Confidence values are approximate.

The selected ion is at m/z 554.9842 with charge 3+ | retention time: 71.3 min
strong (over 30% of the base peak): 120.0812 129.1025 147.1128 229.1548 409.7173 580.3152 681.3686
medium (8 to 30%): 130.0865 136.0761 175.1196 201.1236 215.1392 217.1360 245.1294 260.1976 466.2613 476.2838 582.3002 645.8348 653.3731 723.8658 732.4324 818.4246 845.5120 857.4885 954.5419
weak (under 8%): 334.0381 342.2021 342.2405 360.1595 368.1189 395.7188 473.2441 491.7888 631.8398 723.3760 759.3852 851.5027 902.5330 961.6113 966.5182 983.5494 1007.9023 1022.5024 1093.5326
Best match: RQPEAVHLLDMILK (confidence 99%)
Mods: none
Formula: C74H127N21O20S
Calculated monoisotopic mass: 1661.9287 Da
Precursor mass error: +1.2 ppm
Organism: Mus musculus
Neutral mass: 1661.931 Da
Matched peaks: 129.1025 -> y1-H2O, 130.0865 -> y1-NH3, 147.1128 -> y1, 260.1976 -> y2, 342.2021 -> internal LLD, 360.1595 -> internal LDM, 409.7173 -> b7++, 466.2613 -> b8++, 473.2441 -> internal LLDM, 491.7888 -> y8++, 580.3152 -> b10++, 582.3002 -> b5, 645.8348 -> b11++, 653.3731 -> a6, 681.3686 -> b6, 732.4324 -> y6, 818.4246 -> b7, 845.5120 -> y7

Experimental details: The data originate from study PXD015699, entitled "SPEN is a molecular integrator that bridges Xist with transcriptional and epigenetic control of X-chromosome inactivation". Material from Mus musculus was analysed. Sample details: material: nuclear extract; extract: GFP-trap immunoprecipitate. The peptides result from digestion with trypsin. These are HCD spectra acquired on Q Exactive HF-X.